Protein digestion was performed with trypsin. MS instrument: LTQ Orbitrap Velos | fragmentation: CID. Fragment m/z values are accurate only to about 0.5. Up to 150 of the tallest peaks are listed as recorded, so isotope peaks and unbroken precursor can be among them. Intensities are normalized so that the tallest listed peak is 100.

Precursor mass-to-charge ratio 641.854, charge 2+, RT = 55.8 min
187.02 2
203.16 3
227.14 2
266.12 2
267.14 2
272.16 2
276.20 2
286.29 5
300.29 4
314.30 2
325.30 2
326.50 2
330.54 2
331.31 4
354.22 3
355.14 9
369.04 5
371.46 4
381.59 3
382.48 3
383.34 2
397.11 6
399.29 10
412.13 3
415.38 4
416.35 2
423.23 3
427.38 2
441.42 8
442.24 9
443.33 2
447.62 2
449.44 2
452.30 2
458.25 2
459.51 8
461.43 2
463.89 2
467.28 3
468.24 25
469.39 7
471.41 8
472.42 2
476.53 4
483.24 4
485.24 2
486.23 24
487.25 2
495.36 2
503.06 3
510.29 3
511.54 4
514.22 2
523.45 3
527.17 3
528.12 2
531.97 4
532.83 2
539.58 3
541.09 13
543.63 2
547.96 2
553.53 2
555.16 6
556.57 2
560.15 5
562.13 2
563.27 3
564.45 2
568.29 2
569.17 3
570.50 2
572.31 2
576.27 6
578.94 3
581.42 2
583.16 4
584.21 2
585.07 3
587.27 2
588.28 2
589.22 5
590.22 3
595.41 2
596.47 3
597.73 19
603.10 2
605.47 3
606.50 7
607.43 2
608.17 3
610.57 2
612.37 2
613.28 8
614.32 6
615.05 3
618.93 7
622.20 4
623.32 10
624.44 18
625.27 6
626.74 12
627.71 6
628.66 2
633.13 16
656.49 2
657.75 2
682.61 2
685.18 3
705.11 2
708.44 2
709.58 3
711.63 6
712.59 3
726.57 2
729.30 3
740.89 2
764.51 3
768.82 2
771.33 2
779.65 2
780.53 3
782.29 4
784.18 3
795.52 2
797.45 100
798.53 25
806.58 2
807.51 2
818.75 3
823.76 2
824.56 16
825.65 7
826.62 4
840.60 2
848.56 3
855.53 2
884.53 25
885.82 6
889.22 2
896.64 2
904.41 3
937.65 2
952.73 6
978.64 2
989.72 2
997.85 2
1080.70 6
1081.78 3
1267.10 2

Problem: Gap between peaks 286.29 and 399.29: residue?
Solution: The separation is 113.00, consistent with leucine or isoleucine (L/I) at residue mass 113.08.

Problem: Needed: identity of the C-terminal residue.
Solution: Alanine, A.

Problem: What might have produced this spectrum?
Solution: VDALSPQLQQLA
Certainty: 0.99
Alternatives: none in contention

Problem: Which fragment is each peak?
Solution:
  203.16 y2
  286.29 b3
  331.31 y3
  399.29 b4
  441.42 y4-H2O
  442.24 y4-NH3
  443.33 y4-NH3 13C
  458.25 a5
  459.51 y4
  468.24 b5-H2O
  469.39 b5-H2O 13C
  486.23 b5
  487.25 b5 13C
  633.13 precursor-H2O++
  797.45 y7
  798.53 y7 13C
  824.56 b8
  825.65 b8 13C
  884.53 y8
  1080.70 b10
  1081.78 b10 13C

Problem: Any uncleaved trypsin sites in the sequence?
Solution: There are none.